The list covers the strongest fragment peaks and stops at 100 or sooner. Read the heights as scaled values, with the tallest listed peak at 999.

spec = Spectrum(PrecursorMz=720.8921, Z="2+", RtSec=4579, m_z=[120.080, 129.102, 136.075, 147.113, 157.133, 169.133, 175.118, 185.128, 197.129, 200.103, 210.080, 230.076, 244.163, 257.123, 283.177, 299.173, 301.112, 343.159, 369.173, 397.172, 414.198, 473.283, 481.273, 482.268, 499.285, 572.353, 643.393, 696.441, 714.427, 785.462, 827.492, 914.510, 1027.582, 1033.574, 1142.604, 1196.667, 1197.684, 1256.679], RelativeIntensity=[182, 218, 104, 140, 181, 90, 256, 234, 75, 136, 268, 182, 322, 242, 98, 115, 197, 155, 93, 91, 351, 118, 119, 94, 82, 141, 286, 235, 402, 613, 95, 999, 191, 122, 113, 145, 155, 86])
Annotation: a2 = 157.133; y1 = 175.118; b2 = 185.128; internal-QA = 200.103; internal-ND = 230.076; b3 = 299.173; internal-AND = 301.112; internal-NDI = 343.159; b4-NH3 = 397.172; b4 = 414.198; y4 = 473.283; y5 = 572.353; y6 = 643.393; y7 = 714.427; y8 = 785.462; y9 = 914.510; y10 = 1027.582; y11 = 1142.604; y12 = 1256.679
Best candidate: LANDIEAAAVQAVR 0.99
PTMs: none
Formula: C61H105N19O21
Calculated monoisotopic mass: 1439.7732 Da
Precursor neutral mass: 1439.770 Da

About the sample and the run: The sample under study is from Rattus norvegicus. For digestion, trypsin was used. The peptides were measured on Q Exactive.